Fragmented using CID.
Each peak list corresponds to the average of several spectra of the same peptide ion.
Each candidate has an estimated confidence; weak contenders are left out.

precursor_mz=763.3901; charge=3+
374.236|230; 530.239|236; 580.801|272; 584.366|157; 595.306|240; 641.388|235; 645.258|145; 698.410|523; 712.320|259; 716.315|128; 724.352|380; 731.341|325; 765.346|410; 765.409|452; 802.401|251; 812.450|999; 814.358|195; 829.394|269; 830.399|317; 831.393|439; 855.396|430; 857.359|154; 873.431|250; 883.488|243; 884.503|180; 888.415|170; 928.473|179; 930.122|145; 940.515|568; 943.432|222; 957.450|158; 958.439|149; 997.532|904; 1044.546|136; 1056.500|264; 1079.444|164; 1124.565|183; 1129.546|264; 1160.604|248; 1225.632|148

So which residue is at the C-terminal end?
Lysine (K)

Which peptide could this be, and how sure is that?
VLWDSEVVEAYGGANGGPLAGVK (99%)

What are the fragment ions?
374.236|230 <y4>; 530.239|236 <n/a>; 580.801|272 <y13^2>; 584.366|157 <y6>; 595.306|240 <n/a>; 641.388|235 <y7>; 645.258|145 <n/a>; 698.410|523 <y8>; 712.320|259 <b6-H2O>; 716.315|128 <n/a>; 724.352|380 <n/a>; 731.341|325 <n/a>; 765.346|410 <n/a>; 765.409|452 <n/a>; 802.401|251 <n/a>; 812.450|999 <y9>; 814.358|195 <n/a>; 829.394|269 <b7>; 830.399|317 <n/a>; 831.393|439 <n/a>; 855.396|430 <n/a>; 857.359|154 <n/a>; 873.431|250 <n/a>; 883.488|243 <y10>; 884.503|180 <y10+i>; 888.415|170 <n/a>; 928.473|179 <b8>; 930.122|145 <n/a>; 940.515|568 <y11>; 943.432|222 <n/a>; 957.450|158 <n/a>; 958.439|149 <n/a>; 997.532|904 <y12>; 1044.546|136 <n/a>; 1056.500|264 <n/a>; 1079.444|164 <n/a>; 1124.565|183 <n/a>; 1129.546|264 <n/a>; 1160.604|248 <y13>; 1225.632|148 <n/a>

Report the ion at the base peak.
m/z 812.450 is y9: the last 9 residues (NGGPLAGVK), charge 1+.